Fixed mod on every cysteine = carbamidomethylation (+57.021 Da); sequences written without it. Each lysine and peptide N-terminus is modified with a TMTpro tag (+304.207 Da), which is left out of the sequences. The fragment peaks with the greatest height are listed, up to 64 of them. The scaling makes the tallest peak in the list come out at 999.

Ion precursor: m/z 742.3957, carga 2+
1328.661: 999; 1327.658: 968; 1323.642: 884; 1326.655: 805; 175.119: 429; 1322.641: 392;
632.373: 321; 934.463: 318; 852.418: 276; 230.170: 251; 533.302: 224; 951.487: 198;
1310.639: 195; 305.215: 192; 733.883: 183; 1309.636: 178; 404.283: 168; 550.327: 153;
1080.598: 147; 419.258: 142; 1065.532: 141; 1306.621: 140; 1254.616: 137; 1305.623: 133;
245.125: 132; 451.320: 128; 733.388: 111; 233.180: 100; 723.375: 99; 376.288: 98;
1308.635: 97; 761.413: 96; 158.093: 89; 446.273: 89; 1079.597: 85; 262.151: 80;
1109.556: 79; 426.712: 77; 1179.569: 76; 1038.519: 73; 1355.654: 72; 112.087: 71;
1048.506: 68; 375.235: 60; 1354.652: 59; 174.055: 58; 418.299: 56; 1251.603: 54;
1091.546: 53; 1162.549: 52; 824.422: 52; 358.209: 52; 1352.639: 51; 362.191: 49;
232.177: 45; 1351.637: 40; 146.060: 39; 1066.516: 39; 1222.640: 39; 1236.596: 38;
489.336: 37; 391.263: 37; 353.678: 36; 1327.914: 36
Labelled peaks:
| m/z | ion |
|---|---|
| 175.12 | y(1) +R |
| 262.15 | y(2) +S |
| 375.24 | y(3) +L |
| 446.27 | y(4) +A |
| 632.37 | y(6) +VS |
| 761.41 | y(7) +E |
| 1065.53 | y(9) +NW[+3.9949] |
| 419.26 | b(1) +N |
| 533.30 | b(2) +N |
| 723.38 | b(3) +W[+3.9949] |
| 852.42 | b(4) +E |
| 951.49 | b(5) +V |
| 1038.52 | b(6) +S |
| 1109.56 | b(7) +A |
| 1222.64 | b(8) +L |
| 158.09 | y(1)-NH3 |
| 245.13 | y(2)-NH3 |
| 358.21 | y(3)-NH3 |
| 1048.51 | y(9)-NH3 |
| 934.46 | b(5)-NH3 |
| 1091.55 | b(7)-H2O |
| 391.26 | a(1) |
| 824.42 | a(4) |
| 733.39 | p-H2O 2+ |
| 733.88 | p-NH3 2+ |
| 112.09 | immonium R-NH3 |
| 305.22 | intact tag |
Peptide call: NNW[+3.9949]EVSALSR
Probability: 0.90
Molecular formula: C57[13C]7H103N17[15N]2O21; Intensity explained: 35%; Bonds covered: 9 of 9; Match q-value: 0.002; Protein: DNA-dependent protein kinase catalytic subunit (PRKDC, P78527); Taxon: Homo sapiens; Residues the ladder does not order: none

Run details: The sample: organism: Homo sapiens; influenza A virus; strain: A549; material: cells; fraction: F14. The sample was digested using trypsin. Acquired with HCD fragmentation.